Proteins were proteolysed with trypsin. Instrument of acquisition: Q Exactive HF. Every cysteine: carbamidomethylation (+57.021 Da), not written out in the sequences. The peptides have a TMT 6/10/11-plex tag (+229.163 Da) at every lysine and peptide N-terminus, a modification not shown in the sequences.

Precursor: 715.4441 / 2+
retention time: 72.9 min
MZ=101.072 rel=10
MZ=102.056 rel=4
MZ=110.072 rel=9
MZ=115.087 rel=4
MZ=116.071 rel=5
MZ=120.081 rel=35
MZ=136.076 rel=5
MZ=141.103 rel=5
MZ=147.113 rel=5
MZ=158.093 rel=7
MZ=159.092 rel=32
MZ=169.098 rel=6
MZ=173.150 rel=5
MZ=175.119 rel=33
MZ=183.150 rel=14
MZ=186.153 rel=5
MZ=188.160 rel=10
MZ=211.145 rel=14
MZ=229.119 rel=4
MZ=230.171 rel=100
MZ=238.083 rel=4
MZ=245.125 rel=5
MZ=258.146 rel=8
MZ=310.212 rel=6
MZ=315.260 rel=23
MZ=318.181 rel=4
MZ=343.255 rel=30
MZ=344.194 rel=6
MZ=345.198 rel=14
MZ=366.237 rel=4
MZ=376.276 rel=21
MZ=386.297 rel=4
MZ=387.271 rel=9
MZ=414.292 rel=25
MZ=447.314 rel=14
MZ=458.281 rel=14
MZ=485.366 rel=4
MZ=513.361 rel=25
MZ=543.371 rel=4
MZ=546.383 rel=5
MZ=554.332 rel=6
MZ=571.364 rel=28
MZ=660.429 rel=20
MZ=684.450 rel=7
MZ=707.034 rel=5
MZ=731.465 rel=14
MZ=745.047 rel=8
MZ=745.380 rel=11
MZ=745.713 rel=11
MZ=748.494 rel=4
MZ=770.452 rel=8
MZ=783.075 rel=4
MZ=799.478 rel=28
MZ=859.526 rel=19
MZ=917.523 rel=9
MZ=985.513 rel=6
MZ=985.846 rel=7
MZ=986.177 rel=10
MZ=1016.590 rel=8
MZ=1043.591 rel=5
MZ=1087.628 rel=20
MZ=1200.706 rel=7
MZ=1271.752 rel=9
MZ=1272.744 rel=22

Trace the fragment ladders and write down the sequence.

Precursor m/z = 715.4441, charge = 2+, neutral mass = 1428.874 Da.

The y ladder begins at 19.018 (water plus a proton) and is read from the C-terminus:
y1 175.119: +156.101 = R
y(n) 770.452: +595.333 = a stretch of undetermined residues
y(n) 917.523: +147.071 = F
y(n) 1016.590: +99.067 = V
y(n) 1087.628: +71.038 = A
From the last y ion to the whole peptide (MH+): 342.25 = L/I with the terminal +229.16

b series, reading in from the N-terminus, initial value a proton (1.007):
b1 343.255: +342.248 = L/I with the terminal +229.16
b2 414.292: +71.037 = A
b3 513.361: +99.069 = V
b4 660.429: +147.068 = F
b5 731.465: +71.036 = A
b6 859.526: +128.061 = Q

Across the two ladders, b 859.526 to the complement of y 175.119: 396.24 = a stretch of undetermined residues

That gives LAVFAQ[396.24 Da]R; these steps do not settle the rest. L is written for L/I.

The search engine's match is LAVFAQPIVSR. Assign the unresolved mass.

Gap 396.24 -> PIVS (396.237)
Total: 1428.866 Da calculated, 1428.874 Da from the precursor.

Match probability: 99%
Assigned peaks: 175.119 = y1, 770.452 = y7, 917.523 = y8, 1016.590 = y9, 1087.628 = y10, 343.255 = b1, 414.292 = b2, 513.361 = b3, 660.429 = b4, 731.465 = b5, 859.526 = b6, 158.093 = y1-NH3, 245.125 = y2-NH3, 344.194 = y3-NH3, 554.332 = y5-NH3, 315.260 = a1, 386.297 = a2, 485.366 = a3, 183.150 = int. PI-CO, 211.145 = int. PI, 310.212 = int. PIV, 318.181 = int. AVF, 101.072 = Q immonium, 120.081 = F immonium, 230.171 = cleaved tag